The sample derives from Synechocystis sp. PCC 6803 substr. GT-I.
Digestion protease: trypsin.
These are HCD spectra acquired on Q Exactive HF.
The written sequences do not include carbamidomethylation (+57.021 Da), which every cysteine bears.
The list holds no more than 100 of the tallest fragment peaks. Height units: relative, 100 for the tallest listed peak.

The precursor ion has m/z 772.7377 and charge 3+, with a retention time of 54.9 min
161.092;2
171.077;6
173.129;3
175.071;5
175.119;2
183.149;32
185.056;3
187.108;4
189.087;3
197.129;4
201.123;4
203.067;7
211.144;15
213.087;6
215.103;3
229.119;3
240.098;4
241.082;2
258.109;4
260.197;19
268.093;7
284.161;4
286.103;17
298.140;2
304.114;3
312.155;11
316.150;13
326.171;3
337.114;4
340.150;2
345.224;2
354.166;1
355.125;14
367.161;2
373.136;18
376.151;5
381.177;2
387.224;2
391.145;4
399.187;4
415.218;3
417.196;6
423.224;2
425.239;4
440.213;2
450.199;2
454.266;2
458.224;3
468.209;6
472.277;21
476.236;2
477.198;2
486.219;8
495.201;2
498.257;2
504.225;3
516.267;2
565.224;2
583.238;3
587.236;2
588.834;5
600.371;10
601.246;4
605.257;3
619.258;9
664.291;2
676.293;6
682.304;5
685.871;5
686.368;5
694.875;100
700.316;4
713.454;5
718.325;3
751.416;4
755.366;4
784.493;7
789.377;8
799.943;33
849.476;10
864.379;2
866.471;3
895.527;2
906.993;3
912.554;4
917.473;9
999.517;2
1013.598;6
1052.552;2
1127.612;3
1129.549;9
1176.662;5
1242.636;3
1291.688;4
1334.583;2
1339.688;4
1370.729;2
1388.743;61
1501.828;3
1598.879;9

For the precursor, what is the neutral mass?
A neutral mass of 2315.191 Da follows from (m/z − 1.00728) × 3.

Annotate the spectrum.
260.197: y2 +LK | 472.277: y4 +PD | 600.371: y5 +K | 713.454: y6 +L | 784.493: y7 +A | 912.554: y8 +Q | 1013.598: y9 +T | 1176.662: y10 +Y | 588.834: y10^2 | 1291.688: y11 +D | 1388.743: y12 +P | 694.875: y12^2 | 1501.828: y13 +I | 751.416: y13^2 | 1598.879: y14 +P | 799.943: y14^2 | 849.476: y15^2 +V | 906.993: y16^2 +D | 203.067: b2 +DS | 304.114: b3 +T | 391.145: b4 +S | 504.225: b5 +L | 619.258: b6 +D | 718.325: b7 +V | 454.266: y4-H2O | 895.527: y8-NH3 | 1370.729: y12-H2O | 685.871: y12-H2O^2 | 686.368: y12-NH3^2 | 185.056: b2-H2O | 286.103: b3-H2O | 373.136: b4-H2O | 486.219: b5-H2O | 601.246: b6-H2O | 700.316: b7-H2O | 175.071: a2 | 476.236: a5 | 161.092: internal ST-CO | 171.077: internal ST-H2O | 173.129: internal SL-CO | 183.149: internal PI-CO | 187.108: internal DV-CO | 189.087: internal ST | 197.129: internal VP | 201.123: internal SL | 211.144: internal PI | 213.087: internal PD | 215.103: internal DV | 229.119: internal LD | 298.140: internal SLD-H2O | 312.155: internal DVP | 316.150: internal SLD | 326.171: internal IPD | 376.151: internal PDY | 415.218: internal SLDV | 417.196: internal TSLD | 423.224: internal PIPD | 425.239: internal LDVP | 477.198: internal PDYT | 605.257: internal PDYTQ | 676.293: internal PDYTQA

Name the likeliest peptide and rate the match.
#1 DSTSLDVPIPDYTQALKPDLK (99%)

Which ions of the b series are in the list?
b2, b3, b4, b5, b6 and b7.

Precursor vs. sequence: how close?
Theory gives m/z 772.7372; the error is then +0.7 ppm.